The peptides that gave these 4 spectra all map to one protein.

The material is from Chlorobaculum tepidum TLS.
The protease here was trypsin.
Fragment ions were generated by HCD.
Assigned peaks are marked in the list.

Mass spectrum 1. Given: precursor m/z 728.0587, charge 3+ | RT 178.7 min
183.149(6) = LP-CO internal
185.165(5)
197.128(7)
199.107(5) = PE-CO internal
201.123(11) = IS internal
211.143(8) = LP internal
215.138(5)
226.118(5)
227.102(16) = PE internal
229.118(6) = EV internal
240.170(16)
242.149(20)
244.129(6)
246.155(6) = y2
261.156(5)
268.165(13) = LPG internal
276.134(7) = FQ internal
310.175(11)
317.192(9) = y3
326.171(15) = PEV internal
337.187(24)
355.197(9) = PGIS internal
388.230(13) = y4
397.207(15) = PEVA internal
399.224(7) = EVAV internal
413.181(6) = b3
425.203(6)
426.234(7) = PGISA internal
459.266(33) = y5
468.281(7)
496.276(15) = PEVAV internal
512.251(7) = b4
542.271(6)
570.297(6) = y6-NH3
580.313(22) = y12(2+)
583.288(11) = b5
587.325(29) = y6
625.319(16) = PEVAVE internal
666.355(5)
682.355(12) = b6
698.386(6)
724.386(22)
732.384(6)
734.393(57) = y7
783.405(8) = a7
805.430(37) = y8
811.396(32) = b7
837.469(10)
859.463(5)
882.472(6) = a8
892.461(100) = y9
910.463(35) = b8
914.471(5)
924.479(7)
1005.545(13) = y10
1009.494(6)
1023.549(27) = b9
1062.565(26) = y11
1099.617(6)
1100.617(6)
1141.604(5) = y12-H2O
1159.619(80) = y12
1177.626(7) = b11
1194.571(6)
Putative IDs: {"WPEVAVEVLPGISAFQAAAAR": "99%"}

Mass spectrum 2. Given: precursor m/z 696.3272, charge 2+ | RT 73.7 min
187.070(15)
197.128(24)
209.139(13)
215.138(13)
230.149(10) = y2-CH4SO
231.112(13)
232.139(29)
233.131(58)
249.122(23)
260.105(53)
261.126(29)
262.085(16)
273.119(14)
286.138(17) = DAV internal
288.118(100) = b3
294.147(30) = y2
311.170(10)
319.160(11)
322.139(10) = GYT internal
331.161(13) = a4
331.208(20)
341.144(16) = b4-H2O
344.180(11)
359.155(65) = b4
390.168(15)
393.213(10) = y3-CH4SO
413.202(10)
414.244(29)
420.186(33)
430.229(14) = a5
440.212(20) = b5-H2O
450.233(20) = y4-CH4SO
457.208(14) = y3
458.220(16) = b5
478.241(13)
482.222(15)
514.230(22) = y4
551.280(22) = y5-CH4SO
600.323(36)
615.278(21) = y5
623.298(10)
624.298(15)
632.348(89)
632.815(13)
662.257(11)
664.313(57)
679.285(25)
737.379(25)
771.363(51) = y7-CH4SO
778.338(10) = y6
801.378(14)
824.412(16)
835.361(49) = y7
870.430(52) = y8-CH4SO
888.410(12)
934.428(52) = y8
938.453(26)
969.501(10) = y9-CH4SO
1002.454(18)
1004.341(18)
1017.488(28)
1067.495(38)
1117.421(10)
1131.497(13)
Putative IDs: {"TADAVVGYTGYM[Oxidation]K": "99%"}
Probable second peptide in the scan: M[Oxidation]LENSHWM[Oxidation]VGR, charge 2, m/z 696.31; its peaks: 232.139 y2, 261.126 b2, 331.208 y3, 390.168 b3, 478.241 y4, 801.378 y6, 888.410 y7, 1002.454 y8, 1131.497 y9

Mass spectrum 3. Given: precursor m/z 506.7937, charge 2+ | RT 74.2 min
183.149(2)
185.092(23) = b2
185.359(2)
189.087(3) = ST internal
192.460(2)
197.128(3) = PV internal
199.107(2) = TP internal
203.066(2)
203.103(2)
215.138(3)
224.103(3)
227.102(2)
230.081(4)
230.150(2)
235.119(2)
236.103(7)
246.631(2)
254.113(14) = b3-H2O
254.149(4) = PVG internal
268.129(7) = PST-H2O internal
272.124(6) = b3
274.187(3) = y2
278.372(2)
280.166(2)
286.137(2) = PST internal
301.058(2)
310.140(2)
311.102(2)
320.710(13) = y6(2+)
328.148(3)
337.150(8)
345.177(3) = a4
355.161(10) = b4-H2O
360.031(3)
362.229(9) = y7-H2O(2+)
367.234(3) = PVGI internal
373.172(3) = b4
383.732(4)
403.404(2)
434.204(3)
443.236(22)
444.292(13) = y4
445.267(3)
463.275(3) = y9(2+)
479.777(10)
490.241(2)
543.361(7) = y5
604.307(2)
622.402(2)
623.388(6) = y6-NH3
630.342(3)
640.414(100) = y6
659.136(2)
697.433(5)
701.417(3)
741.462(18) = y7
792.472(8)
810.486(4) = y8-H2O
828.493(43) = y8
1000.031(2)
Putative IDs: {"SPSTPVGIVR": "99%"}

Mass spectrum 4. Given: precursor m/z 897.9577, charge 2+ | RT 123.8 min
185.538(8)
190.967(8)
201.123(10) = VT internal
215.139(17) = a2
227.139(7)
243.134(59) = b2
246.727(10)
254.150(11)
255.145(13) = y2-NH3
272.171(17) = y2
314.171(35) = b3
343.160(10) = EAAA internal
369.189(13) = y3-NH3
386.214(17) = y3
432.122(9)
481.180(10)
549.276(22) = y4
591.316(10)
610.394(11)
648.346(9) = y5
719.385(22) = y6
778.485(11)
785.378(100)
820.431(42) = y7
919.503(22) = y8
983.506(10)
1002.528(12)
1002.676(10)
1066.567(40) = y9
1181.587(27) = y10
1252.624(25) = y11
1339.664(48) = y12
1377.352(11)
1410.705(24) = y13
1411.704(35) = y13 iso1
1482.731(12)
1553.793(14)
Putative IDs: {"IEAAASADFVTAVYNPR": "99%"}

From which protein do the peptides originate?
Precorrin-3B C17-methyltransferase/precorrin-8X methylmutase (cbiCH, Q8KFE0).

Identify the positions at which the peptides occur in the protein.
TADAVVGYTGYMK (39-51), WPEVAVEVLPGISAFQAAAAR (114-134), IEAAASADFVTAVYNPR (162-178), SPSTPVGIVR (198-207).

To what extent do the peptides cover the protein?
covered=61; length=479 residues; coverage=13%